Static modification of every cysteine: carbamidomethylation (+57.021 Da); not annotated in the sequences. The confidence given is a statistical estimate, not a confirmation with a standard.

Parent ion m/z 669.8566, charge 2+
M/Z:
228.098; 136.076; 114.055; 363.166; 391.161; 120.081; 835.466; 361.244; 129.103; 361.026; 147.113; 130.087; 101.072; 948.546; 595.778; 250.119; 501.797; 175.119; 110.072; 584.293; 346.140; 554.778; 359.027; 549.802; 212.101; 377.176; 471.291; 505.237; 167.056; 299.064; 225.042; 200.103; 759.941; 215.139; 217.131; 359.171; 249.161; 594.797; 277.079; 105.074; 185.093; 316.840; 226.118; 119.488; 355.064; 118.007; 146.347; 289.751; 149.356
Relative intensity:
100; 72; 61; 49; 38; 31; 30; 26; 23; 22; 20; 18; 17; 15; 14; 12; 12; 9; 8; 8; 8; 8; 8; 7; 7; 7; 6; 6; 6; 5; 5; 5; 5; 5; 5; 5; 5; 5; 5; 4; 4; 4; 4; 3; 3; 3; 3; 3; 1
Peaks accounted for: 101.072 imm. Q, 114.055 b1, 120.081 imm. F, 129.103 y1-18, 130.087 y1-17, 136.076 imm. Y, 147.113 y1, 200.103 a2, 215.139 int(TI), 228.098 b2, 361.244 y3, 363.166 a3, 391.161 b3, 471.291 y4-18, 505.237 int(QFQT), 835.466 y7, 948.546 y8
Peptide call: (ac)-ANYLAQFQTIK
Est. probability: 99%
Modified residues: acetylation on the N-terminus
Theoretical neutral mass: 1337.6980 Da
Precursor mass error: +0.5 ppm
Explained intensity: 72%
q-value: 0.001
Measured neutral mass: 1337.699 Da
Residues whose order the peaks leave open: A5-Q8, T9-I10

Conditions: organism=Arabidopsis thaliana. Proteins were subjected to digestion with trypsin. Acquisition was done on Q Exactive.